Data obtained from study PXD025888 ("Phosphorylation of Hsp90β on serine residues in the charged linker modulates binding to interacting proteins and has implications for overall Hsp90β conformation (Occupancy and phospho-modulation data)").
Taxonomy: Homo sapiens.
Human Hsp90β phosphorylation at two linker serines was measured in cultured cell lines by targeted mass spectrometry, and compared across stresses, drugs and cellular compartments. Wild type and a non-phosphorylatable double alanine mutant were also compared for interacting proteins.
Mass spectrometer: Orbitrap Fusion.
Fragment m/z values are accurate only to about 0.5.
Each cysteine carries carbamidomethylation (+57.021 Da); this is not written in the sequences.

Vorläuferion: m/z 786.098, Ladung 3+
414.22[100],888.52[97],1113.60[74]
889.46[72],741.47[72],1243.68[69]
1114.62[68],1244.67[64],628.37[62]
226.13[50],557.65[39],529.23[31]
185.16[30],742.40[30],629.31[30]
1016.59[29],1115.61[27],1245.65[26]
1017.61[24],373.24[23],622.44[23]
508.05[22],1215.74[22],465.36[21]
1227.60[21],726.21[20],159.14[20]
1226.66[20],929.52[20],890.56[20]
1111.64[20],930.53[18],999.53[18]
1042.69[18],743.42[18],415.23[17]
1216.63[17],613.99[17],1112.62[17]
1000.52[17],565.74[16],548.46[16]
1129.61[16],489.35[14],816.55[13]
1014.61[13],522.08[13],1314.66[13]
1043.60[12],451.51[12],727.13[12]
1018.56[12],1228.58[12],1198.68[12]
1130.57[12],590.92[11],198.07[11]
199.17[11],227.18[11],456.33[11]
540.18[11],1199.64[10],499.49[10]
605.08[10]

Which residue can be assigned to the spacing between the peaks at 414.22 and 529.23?
Gap of 115.01 observed, consistent with residue mass 115.03 for aspartate (D).

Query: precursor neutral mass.
First m/z − 1.00728, then × 3: 2355.272 Da.

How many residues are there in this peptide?
A total of 20 residues.

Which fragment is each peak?
y1: 185.16
y4: 414.22
y5: 529.23
y6: 628.37
y7: 741.47
y8: 888.52
y9: 1016.59
y10: 1113.60
y10^2: 557.65
y11: 1227.60
y12: 1314.66
b3: 489.35
b6: 816.55
b7: 929.52
b7^2: 465.36
b8: 1042.69
b8^2: 522.08
b9: 1129.61
b10: 1243.68
b10^2: 622.44
y9-NH3: 999.53
y10-H2O^2: 548.46
b9-H2O: 1111.64
a8: 1014.61
imm W: 159.14
y4 iso1: 415.23
y6 iso1: 629.31
y7 iso1: 742.40
b8 iso1: 1043.60
b9 iso1: 1130.57
y11 iso1: 1228.58
b10 iso1: 1244.67

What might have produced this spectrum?
WK(+8)R(+10)PTELLSNPQFIVDGATR(+10)
Estimated confidence: very high, 99%
Could also be: n/a